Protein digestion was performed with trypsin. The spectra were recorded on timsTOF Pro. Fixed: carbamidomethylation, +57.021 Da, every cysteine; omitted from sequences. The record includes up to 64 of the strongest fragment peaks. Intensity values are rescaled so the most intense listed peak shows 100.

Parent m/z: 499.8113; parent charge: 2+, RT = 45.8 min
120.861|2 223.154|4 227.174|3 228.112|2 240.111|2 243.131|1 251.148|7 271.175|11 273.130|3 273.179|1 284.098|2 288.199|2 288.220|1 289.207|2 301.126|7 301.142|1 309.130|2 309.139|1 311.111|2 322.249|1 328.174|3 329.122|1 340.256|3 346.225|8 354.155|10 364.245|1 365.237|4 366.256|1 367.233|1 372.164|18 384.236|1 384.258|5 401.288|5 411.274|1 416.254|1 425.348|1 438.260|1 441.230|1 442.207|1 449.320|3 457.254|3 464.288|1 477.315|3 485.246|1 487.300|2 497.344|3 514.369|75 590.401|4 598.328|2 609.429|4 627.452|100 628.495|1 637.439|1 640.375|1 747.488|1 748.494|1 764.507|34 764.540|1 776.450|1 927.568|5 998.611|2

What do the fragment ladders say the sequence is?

The neutral mass is 997.608 Da for the 2+ precursor at m/z 499.8113.

y ions, from the C-terminus, starting at water plus a proton (19.018):
y2 288.199: +269.181 = possibly L/I + R (order not shown)
y3 401.288: +113.089 = L/I
y4 514.369: +113.081 = L/I
y5 627.452: +113.083 = L/I
y6 764.507: +137.055 = H
y7 927.568: +163.061 = Y
Subtracting the last y ion from MH+: 71.05 = A

For the b series, read from the N-terminus and start from a proton (1.007):
b 372.164: +371.157 = a stretch of undetermined residues
b 485.246: +113.082 = L/I
b 598.328: +113.082 = L/I
Interval from the last b ion to the full peptide (MH+ less H2O): 382.28 = a stretch of undetermined residues

These singly charged ions give only part of the sequence: AYHLLL<269.181>. I and L are not distinguished.

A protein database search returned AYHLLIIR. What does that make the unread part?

- IR: calculated 269.185, observed 269.181
The peptide's calculated mass is 997.607 Da.

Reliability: almost certain
Peak annotations: internal HL-28 (223.15) | internal LL (227.17) | b4^2 (243.13) | internal HL (251.15) | y2-17 (271.18) | internal YH-28 (273.13) | y2 (288.20) | internal YH (301.13) | internal LLI (340.26) | b3-18 (354.16) | b3 (372.16) | y3-17 (384.26) | y3 (401.29) | a4 (457.25) | y7^2 (464.29) | internal HLLI (477.32) | b4 (485.25) | y4-17 (497.34) | y4 (514.37) | b5 (598.33) | y5 (627.45) | y6-17 (747.49) | y6 (764.51) | y7 (927.57) | prec (998.61)